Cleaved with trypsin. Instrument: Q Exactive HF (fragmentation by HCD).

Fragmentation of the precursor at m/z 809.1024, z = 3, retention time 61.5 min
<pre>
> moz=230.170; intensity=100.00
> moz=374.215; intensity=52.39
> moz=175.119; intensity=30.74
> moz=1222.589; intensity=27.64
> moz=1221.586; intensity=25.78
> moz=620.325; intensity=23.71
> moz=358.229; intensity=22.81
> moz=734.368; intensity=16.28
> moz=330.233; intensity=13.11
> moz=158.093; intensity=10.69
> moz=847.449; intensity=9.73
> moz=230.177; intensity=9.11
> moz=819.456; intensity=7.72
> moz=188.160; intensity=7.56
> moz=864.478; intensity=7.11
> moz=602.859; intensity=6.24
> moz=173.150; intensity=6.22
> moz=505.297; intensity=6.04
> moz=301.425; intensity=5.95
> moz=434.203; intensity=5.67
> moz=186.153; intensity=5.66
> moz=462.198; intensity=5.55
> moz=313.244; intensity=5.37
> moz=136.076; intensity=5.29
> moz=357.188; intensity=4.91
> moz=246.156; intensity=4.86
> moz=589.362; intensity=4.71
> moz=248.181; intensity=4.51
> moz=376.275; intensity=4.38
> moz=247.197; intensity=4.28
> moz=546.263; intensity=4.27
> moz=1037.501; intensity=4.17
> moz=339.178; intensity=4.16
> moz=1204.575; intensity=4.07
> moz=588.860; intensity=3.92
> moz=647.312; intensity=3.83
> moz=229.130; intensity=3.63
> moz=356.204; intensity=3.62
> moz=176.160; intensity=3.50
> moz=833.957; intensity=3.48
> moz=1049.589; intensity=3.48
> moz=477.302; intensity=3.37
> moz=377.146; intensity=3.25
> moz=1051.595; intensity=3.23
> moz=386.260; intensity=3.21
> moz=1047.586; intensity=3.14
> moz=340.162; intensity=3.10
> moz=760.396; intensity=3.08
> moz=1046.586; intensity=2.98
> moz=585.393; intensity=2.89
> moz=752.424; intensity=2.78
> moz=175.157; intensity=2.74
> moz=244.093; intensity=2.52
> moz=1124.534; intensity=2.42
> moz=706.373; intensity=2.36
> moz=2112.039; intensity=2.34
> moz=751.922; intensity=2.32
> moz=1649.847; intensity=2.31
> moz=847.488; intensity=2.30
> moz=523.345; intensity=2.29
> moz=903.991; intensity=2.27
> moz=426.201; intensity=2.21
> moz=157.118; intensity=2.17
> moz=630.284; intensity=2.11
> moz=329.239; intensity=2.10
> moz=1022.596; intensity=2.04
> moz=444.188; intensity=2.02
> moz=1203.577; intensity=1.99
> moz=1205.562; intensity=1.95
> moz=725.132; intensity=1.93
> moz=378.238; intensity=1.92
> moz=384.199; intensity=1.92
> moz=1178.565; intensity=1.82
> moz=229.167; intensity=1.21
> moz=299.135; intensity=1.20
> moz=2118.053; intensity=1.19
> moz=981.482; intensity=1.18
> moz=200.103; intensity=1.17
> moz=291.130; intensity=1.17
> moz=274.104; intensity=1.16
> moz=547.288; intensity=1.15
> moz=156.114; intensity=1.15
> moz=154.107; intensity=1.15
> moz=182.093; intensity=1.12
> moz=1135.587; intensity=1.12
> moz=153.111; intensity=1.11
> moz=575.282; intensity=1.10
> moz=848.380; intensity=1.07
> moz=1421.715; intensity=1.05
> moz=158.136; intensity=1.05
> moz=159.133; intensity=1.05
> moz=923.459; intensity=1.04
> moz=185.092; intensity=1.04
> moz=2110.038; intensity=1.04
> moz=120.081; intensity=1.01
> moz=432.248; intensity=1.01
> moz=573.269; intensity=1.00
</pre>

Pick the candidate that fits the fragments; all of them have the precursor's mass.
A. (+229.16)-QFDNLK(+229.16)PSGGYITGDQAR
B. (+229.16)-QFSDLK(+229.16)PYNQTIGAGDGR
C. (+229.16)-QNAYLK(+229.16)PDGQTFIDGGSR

A
Compare the matched b and y ions: 17 for A, 4 for B and 6 for C.

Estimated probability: 0.99
Peak labels:
* 175.119 = y1
* 246.156 = y2
* 374.215 = y3
* 546.263 = y5
* 647.312 = y6
* 760.396 = y7
* 923.459 = y8
* 1037.501 = y10
* 1124.534 = y11
* 1221.586 = y12
* 358.229 = b1
* 505.297 = b2
* 620.325 = b3
* 734.368 = b4
* 847.449 = b5
* 602.859 = b6^2
* 751.922 = b10^2
* 158.093 = y1-NH3
* 229.130 = y2-NH3
* 356.204 = y3-H2O
* 357.188 = y3-NH3
* 630.284 = y6-NH3
* 1203.577 = y12-H2O
* 330.233 = a1
* 477.302 = a2
* 706.373 = a4
* 819.456 = a5
* 185.092 = int. PS
* 200.103 = int. QA
* 244.093 = int. DQ
* 274.104 = int. TGD
* 299.135 = int. PSGG
* 377.146 = int. FDN
* 462.198 = int. PSGGY
* 575.282 = int. PSGGYI
* 585.393 = int. NLK(+229.16)
* 120.081 = imm. F
* 136.076 = imm. Y
* 230.170 = whole tag
* 752.424 = b10^2 13C
* 1222.589 = y12 13C